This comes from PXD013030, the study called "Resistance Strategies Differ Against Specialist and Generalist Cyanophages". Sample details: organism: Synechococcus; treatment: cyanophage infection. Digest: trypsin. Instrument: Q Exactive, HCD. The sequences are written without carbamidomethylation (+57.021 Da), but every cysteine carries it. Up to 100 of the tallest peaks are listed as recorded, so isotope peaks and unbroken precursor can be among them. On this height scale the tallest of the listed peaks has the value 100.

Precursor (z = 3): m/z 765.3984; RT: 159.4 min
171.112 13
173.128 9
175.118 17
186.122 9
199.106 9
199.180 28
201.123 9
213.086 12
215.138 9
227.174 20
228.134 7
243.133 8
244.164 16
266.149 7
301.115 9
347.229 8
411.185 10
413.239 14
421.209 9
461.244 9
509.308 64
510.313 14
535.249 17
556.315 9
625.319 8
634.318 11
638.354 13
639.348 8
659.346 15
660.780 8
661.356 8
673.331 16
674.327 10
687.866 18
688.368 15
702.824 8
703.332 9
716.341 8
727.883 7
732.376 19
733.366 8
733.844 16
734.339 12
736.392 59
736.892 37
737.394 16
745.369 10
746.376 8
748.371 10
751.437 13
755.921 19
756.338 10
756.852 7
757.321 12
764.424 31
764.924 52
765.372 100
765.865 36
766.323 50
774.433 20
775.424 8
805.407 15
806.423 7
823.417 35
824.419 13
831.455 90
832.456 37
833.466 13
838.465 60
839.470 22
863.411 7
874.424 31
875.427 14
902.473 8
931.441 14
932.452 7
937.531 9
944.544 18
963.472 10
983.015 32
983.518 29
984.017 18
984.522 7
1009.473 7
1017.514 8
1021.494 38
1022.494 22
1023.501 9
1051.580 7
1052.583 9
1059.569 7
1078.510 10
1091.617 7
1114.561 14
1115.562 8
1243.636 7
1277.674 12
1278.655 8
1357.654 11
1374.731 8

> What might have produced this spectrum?
#1 LIADPDPTPPPENVSLEPPAPK	99%

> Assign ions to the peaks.
a2 199.18, b2 227.17, y2 244.16, internal PPA 266.15, internal PDPT 411.19, b4 413.24, internal PPPE 421.21, y5 509.31, y5 isotope 510.31, internal PPPEN 535.25, b6 625.32, internal PPPENV 634.32, y6 638.35, y12^2 639.35, y13^2 687.87, y13^2 isotope 688.37, y14-NH3^2 727.88, y14^2 736.39, y14^2 isotope 736.89, y14^2 2nd isotope 737.39, y7 751.44, b8-H2O 805.41, b8 823.42, b8 isotope 824.42, y8 838.47, y8 isotope 839.47, b9-H2O 902.47, y9 937.53, b10 1017.51, y10 1051.58, y10 isotope 1052.58, b11 1114.56, b11 isotope 1115.56, b12 1243.64, y12 1277.67, b13 1357.65, y13 1374.73

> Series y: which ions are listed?
y2, y5, y6, y7, y8, y9, y10, y12, y13 and y14.

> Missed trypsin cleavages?
Missed cleavages: none.

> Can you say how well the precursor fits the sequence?
theoretical_mz=765.4020; error=-4.7 ppm.

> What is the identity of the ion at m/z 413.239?
m/z 413.239, ion b4, the first 4 residues (LIAD), charge 1+.